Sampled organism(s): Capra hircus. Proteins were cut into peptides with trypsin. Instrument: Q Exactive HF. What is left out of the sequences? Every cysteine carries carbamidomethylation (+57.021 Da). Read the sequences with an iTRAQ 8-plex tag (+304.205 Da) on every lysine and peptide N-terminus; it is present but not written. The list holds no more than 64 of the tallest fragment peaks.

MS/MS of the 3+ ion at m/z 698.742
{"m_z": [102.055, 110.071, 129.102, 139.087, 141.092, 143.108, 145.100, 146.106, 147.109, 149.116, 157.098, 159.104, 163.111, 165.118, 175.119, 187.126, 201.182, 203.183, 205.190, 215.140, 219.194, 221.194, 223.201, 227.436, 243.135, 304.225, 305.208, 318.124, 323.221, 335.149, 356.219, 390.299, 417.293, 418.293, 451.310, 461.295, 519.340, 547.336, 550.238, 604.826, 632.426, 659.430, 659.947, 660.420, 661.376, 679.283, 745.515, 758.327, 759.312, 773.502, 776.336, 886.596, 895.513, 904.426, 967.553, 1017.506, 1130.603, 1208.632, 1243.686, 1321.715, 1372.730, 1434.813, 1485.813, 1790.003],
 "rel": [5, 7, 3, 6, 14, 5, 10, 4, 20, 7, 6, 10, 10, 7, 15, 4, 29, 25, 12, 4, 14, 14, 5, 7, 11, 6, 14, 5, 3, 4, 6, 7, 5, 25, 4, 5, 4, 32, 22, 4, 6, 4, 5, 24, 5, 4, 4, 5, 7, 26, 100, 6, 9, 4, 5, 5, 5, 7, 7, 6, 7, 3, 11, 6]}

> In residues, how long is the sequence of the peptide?
Length: 12 residues.

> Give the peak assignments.
| m/z | ion |
|---|---|
| 175.119 | y1 +R |
| 335.149 | y2 +C |
| 550.238 | y4 +SQ |
| 679.283 | y5 +E |
| 776.336 | y6 +P |
| 1208.632 | y7 +K |
| 604.826 | y7++ |
| 1321.715 | y8 +L |
| 661.376 | y8++ |
| 1434.813 | y9 +L |
| 418.293 | b1 +I |
| 547.336 | b2 +E |
| 660.420 | b3 +L |
| 773.502 | b4 +L |
| 886.596 | b5 +L |
| 659.947 | b6++ +K |
| 318.124 | y2-NH3 |
| 758.327 | y6-H2O |
| 759.312 | y6-NH3 |
| 390.299 | a1 |
| 519.340 | a2 |
| 632.426 | a3 |
| 745.515 | a4 |
| 215.140 | EL-CO internal |
| 243.135 | EL internal |
| 356.219 | ELL internal |
| 102.055 | imm(E) |

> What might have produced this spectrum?
1) IELLLKPESQCR (confidence 0.99)

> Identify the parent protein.
Bifunctional phosphoribosylaminoimidazole carboxylase/phosphoribosylaminoimidazole succinocarboxamide synthetase (LOC102182773, A0A452EBG6), residues 256 to 267; the same sequence is also encoded elsewhere (other genes: 1).

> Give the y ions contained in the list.
y1, y2, y4, y5, y6, y7, y8 and y9.